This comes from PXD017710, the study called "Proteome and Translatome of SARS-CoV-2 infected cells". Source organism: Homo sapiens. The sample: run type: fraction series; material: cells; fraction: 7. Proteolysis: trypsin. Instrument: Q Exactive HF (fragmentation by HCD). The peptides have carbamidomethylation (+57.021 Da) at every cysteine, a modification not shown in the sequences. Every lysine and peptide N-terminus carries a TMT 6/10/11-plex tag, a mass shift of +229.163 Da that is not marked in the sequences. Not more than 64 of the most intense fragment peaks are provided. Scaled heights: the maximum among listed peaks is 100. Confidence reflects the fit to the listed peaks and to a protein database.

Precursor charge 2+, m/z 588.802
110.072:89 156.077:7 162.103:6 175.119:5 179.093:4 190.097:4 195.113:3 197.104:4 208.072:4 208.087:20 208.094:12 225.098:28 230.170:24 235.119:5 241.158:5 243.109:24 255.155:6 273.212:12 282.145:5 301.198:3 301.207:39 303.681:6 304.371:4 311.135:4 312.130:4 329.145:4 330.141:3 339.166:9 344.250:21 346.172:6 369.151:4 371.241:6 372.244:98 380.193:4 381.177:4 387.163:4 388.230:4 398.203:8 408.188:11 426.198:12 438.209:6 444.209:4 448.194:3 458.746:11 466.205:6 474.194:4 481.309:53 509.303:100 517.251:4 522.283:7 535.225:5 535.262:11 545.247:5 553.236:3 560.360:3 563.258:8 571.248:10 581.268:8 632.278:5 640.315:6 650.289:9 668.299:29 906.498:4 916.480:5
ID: AAHPPSGSHS
Probability correct: 0.99
Monoisotopic mass: 1175.5886 Da; Backbone bonds with an ion: 8 of 9; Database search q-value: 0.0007; Protein: Cystathionine gamma-lyase (CTH, P32929); Taxon: Homo sapiens; Neutral mass: 1175.589 Da; Order not fixed by the main ion series: H9-S10
Identified fragments:
110.072 89 H immonium
156.077 7 ?
162.103 6 ?
175.119 5 ?
179.093 4 ?
190.097 4 ?
195.113 3 int(PP)
197.104 4 ?
208.072 4 ?
208.087 20 ?
208.094 12 ?
225.098 28 y2-H2O+
230.170 24 intact tag
235.119 5 int(HP)
241.158 5 ?
243.109 24 y2+
255.155 6 ?
273.212 12 a1+
282.145 5 int(PPS)
301.198 3 ?
301.207 39 b1+
303.681 6 ?
304.371 4 ?
311.135 4 ?
312.130 4 y3-H2O+
329.145 4 int(PSGS)
330.141 3 y3+
339.166 9 int(PPSG)
344.250 21 a2+
346.172 6 ?
369.151 4 y4-H2O+
371.241 6 ?
372.244 98 b2+
380.193 4 ?
381.177 4 ?
387.163 4 y4+
388.230 4 ?
398.203 8 ?
408.188 11 ?
426.198 12 int(PPSGS)
438.209 6 ?
444.209 4 ?
448.194 3 ?
458.746 11 b8-H2O++
466.205 6 int(PSGSH)
474.194 4 y5+
481.309 53 a3+
509.303 100 b3+
517.251 4 ?
522.283 7 ?
535.225 5 ?
535.262 11 ?
545.247 5 ?
553.236 3 y6-H2O+
560.360 3 ?
563.258 8 int(PPSGSH)
571.248 10 y6+
581.268 8 ?
632.278 5 ?
640.315 6 ?
650.289 9 y7-H2O+
668.299 29 y7+
906.498 4 ?
916.480 5 b8-H2O+